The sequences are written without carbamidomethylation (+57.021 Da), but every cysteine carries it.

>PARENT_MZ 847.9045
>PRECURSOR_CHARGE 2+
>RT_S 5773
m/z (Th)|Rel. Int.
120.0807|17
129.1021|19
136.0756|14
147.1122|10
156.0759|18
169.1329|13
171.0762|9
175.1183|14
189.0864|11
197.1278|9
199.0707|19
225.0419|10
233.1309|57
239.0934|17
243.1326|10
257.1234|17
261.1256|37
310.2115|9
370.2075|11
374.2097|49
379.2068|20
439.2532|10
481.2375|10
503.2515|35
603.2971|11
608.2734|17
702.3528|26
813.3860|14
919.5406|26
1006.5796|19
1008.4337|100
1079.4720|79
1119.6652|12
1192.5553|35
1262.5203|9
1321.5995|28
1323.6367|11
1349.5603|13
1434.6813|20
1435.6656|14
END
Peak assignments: 175.12 [y1], 379.21 [y3], 608.27 [y5], 1008.43 [y9], 1079.47 [y10], 1192.56 [y11], 1321.60 [y12], 1434.68 [y13], 261.13 [b2], 374.21 [b3], 503.25 [b4], 197.13 [b2-CH4SO], 310.21 [b3-CH4SO], 439.25 [b4-CH4SO], 233.13 [a2], 171.08 [internal-TS-H2O], 189.09 [internal-TS], 243.13 [internal-LE], 120.08 [imm F]
Leading candidate: M[+15.9949]ILEIAPTSDNDFGR, very strong
Modifications: oxidation on M1
Mass error: -2.2 ppm
Explained intensity: 64%
Source protein: Neural cell adhesion molecule 2 (Ncam2, O35136)
Protein's organism: Mus musculus
Measured neutral mass: 1693.794 Da
Stretches of unproven order: M1-I2, P7-D10, N11-D12, F13-G14

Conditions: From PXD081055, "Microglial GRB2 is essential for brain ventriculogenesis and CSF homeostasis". Biological source: Mus musculus. Conditions of this sample: material: whole brain; genotype: wild type (Grb2 fl/fl control). The peptides come from proteins digested with trypsin. Tandem mass spectra were obtained on Q Exactive Plus by means of HCD fragmentation.